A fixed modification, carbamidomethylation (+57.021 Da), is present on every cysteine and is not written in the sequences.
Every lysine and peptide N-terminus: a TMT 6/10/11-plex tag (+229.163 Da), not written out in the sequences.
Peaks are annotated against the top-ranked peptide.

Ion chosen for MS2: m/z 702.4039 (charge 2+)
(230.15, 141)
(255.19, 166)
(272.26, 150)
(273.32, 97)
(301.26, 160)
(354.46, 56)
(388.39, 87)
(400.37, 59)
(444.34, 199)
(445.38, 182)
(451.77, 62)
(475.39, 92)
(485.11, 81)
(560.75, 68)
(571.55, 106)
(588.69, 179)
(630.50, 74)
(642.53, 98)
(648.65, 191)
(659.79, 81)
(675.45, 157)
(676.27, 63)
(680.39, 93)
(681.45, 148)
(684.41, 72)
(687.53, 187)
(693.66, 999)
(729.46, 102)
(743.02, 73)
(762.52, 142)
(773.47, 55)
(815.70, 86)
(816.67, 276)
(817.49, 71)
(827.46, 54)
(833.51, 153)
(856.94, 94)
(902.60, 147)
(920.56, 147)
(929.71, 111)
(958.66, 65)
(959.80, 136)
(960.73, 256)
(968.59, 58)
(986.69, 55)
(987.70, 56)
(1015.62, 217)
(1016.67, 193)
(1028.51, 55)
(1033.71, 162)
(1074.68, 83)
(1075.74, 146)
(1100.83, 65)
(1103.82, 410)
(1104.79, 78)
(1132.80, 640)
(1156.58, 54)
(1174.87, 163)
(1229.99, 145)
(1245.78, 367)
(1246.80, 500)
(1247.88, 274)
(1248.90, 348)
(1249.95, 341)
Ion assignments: y2 at 272.26, y5 at 571.55, y6 at 642.53, y7 at 729.46, y8 at 816.67, y9 at 929.71, y11 at 1103.82, b1 at 301.26, b2 at 388.39, b3 at 475.39, b4 at 588.69, b5 at 675.45, b6 at 762.52, b7 at 833.51, b8 at 920.56, b9 at 1033.71, b10 at 1132.80, b11 at 1229.99, y2-NH3 at 255.19, y3-NH3 at 354.46, b8-H2O at 902.60, b9-H2O at 1015.62, parent-H2O 2+ at 693.66, b5 isotope at 676.27, y8 isotope at 817.49
Peptide call: ASSLSSASLVPR
Match confidence: near certain
Modified residues: only the fixed ones; Precursor mass error: -3.6 ppm; Matched intensity: 48%; Bonds covered: 11 of 11; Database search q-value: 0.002; Protein match: [Pyruvate dehydrogenase (acetyl-transferring)] kinase isozyme 4, mitochondrial (Pdk4, O70571); Precursor neutral mass: 1402.793 Da; Termini: one end was not made by the enzyme; Order not shown by the fragments: none

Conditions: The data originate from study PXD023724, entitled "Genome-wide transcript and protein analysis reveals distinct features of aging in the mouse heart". Sample origin: Mus musculus. Proteins were cut into peptides with trypsin. MS instrument: Orbitrap Fusion | fragmentation: CID. Fragment tolerance: 0.5 m/z.